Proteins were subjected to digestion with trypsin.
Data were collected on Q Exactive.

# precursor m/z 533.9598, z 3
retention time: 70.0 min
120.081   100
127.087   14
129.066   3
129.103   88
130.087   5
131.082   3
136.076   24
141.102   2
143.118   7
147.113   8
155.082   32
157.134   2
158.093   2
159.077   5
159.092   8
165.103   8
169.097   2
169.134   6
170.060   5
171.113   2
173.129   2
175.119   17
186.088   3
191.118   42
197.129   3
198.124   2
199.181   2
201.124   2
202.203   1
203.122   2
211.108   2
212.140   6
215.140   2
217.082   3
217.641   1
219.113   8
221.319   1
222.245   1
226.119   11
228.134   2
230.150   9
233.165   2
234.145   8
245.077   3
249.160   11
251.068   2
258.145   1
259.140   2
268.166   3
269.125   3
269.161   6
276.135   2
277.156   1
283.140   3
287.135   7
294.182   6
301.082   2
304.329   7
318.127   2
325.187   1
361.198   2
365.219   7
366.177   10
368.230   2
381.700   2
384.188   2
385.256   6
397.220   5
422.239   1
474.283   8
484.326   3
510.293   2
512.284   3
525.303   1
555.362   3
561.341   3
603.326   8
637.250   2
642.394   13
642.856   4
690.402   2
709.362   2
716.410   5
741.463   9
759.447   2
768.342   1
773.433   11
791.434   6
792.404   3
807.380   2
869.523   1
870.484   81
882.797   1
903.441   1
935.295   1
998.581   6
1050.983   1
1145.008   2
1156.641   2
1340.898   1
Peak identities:
* 120.081 = F immonium
* 127.087 = internal-PG-CO
* 129.066 = internal-GA
* 131.082 = internal-GT-CO
* 143.118 = internal-GL-CO
* 155.082 = internal-PG
* 158.093 = y1-NH3
* 159.077 = internal-GT
* 159.092 = W immonium
* 171.113 = internal-GL
* 175.119 = y1
* 186.088 = internal-GAG
* 191.118 = a2
* 212.140 = internal-TK-H2O
* 219.113 = b2
* 226.119 = internal-PGA
* 230.150 = internal-TK
* 268.166 = internal-PGL
* 283.140 = internal-PGAG
* 287.135 = internal-GAGT
* 361.198 = y2
* 384.188 = internal-PGAGT
* 474.283 = y3
* 510.293 = internal-PGLEI
* 512.284 = internal-PGAGTK
* 603.326 = y4
* 642.856 = y12++
* 716.410 = y5
* 773.433 = y6
* 870.484 = y7
* 998.581 = y8
* 1156.641 = y10
Call: AFPGAGTKPGLEIWR (very strong, 99%)
Modified residues: none; Molecular formula: C75H114N20O19; Mass error: +0.4 ppm; Bonds covered: 11 of 14